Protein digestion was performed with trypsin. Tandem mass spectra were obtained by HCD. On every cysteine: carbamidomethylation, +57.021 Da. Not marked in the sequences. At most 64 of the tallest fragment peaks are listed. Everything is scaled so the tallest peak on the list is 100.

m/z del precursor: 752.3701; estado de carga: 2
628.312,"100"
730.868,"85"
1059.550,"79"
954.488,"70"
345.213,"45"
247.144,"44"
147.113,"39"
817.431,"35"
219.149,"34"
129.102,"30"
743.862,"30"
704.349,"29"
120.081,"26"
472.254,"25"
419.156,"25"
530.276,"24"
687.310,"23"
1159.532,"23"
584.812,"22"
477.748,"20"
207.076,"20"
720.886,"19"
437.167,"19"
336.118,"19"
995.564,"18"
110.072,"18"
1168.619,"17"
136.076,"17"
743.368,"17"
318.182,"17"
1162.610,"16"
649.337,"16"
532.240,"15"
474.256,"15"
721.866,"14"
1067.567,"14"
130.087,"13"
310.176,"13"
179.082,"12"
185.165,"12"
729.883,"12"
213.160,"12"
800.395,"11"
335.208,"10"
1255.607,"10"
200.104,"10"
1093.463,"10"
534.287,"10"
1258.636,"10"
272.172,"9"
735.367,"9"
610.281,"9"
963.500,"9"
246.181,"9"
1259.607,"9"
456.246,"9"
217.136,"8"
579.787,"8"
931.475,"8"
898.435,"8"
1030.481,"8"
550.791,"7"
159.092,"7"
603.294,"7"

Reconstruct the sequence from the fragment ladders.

Converting the precursor at m/z 752.3701 (2+) to neutral mass gives 1502.726 Da.

y ladder from the C-terminus, baseline water + proton = 19.018:
y1 147.113: +128.095 = K
y3 345.213: +198.100 = possibly P + T
y4 474.256: +129.043 = E
y5 603.294: +129.038 = E
y6 704.349: +101.055 = T
y7 817.431: +113.082 = L/I
y8 954.488: +137.057 = H
y9 1067.567: +113.079 = L/I
y10 1168.619: +101.052 = T
The gap from the last y ion to the whole peptide (MH+) is 335.11, which corresponds to an unresolved gap

The b ladder begins at 1.007 (a proton) and is read from the N-terminus:
b1 207.076: +206.069 = Y with the terminal +43.01
b2 336.118: +129.042 = E
b3 437.167: +101.049 = T
b5 687.310: +250.143 = possibly H + L/I
b6 800.395: +113.085 = L/I
b8 1030.481: +230.086 = possibly E + T
b9 1159.532: +129.051 = E
Last b ion to whole peptide (MH+, less water): 326.19 = an unresolved gap

The steps fix [Carbamyl]-YETLHLTEE<198.100>K, where a mass stands for residues that they leave open. Read L as L or I.

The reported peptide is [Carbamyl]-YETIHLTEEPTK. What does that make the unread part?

The gap of 198.100 is PT, calculated 198.100.
Total: 1502.725 Da calculated, 1502.726 Da from the precursor.

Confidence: near certain
Interpreted peaks: 147.113 [y1]; 345.213 [y3]; 474.256 [y4]; 603.294 [y5]; 704.349 [y6]; 817.431 [y7]; 954.488 [y8]; 477.748 [y8++]; 1067.567 [y9]; 534.287 [y9++]; 1168.619 [y10]; 584.812 [y10++]; 649.337 [y11++]; 207.076 [b1]; 336.118 [b2]; 437.167 [b3]; 687.310 [b5]; 800.395 [b6]; 1030.481 [b8]; 1159.532 [b9]; 129.102 [y1-H2O]; 130.087 [y1-NH3]; 456.246 [y4-H2O]; 419.156 [b3-H2O]; 532.240 [b4-H2O]; 179.082 [a1]; 743.368 [parent-H2O++]; 743.862 [parent-NH3++]; 110.072 [imm. H]; 136.076 [imm. Y]